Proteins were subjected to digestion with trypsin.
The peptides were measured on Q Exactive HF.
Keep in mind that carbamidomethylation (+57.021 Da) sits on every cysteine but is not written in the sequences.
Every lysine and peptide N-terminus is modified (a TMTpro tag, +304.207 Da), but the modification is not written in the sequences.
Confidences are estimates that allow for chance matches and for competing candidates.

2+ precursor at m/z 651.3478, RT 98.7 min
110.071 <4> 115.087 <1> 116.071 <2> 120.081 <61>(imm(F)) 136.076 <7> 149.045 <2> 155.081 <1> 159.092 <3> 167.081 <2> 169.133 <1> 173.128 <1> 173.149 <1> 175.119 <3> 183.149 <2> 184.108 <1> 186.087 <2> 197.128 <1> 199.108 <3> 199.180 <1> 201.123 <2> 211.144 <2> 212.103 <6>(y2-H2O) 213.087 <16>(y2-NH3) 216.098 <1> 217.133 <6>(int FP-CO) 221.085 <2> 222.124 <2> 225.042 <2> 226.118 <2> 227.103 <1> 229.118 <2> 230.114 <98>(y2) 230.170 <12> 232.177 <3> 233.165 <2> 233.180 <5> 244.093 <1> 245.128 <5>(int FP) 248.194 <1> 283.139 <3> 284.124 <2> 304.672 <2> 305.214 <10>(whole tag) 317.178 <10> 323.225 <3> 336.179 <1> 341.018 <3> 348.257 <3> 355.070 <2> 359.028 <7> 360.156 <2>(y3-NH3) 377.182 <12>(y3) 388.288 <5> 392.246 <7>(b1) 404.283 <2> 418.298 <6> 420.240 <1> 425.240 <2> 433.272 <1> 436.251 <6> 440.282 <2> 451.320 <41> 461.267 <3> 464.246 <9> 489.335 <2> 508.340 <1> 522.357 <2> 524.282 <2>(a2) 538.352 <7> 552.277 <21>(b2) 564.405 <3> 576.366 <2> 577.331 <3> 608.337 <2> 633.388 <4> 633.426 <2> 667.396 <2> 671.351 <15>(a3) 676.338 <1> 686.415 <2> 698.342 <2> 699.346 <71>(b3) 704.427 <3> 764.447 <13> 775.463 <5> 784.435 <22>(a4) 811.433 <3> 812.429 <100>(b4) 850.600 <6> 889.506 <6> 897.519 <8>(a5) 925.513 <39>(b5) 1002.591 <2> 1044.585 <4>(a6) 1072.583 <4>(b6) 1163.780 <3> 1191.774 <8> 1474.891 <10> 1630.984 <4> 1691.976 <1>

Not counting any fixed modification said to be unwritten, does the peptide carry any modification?
No modification to report.

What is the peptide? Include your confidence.
SCFLIFPN
Confidence: firm, 98%
Close rivals: none close

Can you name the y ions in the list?
y2 and y3.

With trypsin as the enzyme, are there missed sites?
The peptide contains none.